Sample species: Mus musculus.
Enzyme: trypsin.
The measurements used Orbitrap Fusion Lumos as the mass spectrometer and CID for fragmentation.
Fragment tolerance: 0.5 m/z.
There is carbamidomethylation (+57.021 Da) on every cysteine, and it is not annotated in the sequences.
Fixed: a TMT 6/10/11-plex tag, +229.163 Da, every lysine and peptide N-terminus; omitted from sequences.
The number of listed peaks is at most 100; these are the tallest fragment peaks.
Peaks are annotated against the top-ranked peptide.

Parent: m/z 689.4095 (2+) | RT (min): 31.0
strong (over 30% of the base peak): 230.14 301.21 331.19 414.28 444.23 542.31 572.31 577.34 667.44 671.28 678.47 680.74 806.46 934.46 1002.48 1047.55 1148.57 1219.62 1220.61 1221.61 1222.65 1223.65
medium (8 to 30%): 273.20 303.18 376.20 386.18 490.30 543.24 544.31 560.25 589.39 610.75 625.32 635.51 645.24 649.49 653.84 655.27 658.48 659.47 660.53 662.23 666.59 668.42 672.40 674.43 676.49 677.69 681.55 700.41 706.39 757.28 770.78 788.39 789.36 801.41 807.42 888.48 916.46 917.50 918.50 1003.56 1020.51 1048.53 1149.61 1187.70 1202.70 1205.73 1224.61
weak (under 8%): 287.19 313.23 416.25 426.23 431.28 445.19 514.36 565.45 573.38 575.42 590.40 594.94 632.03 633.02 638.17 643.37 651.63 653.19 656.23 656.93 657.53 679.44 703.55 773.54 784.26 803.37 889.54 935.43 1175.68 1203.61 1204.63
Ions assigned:
| m/z | ion |
|---|---|
| 376.20 | y1 |
| 490.30 | y2 |
| 577.34 | y3 |
| 678.47 | y4 |
| 806.46 | y5 |
| 934.46 | y6 |
| 1047.55 | y7 |
| 331.19 | b1 |
| 444.23 | b2 |
| 572.31 | b3 |
| 700.41 | b4 |
| 801.41 | b5 |
| 888.48 | b6 |
| 1002.48 | b7 |
| 560.25 | y3-NH3 |
| 788.39 | y5-H2O |
| 916.46 | y6-H2O |
| 426.23 | b2-H2O |
| 303.18 | a1 |
| 416.25 | a2 |
| 680.74 | precursor-H2O^2+ |
| 445.19 | b2 isotope |
| 573.38 | b3 isotope |
| 679.44 | y4 isotope |
| 807.42 | y5 isotope |
| 889.54 | b6 isotope |
| 935.43 | y6 isotope |
| 1003.56 | b7 isotope |
| 1048.53 | y7 isotope |
Candidate: TLQQTSNK - 0.99
Elemental formula: C53[13C]8H106N14[15N]2O19
Monoisotopic mass: 1376.8029 Da
Mass error: +1.1 ppm
Backbone bonds with an ion: 7 of 7
Measured neutral mass: 1376.804 Da
Specificity: one end was not made by the enzyme
Order not shown by the fragments: none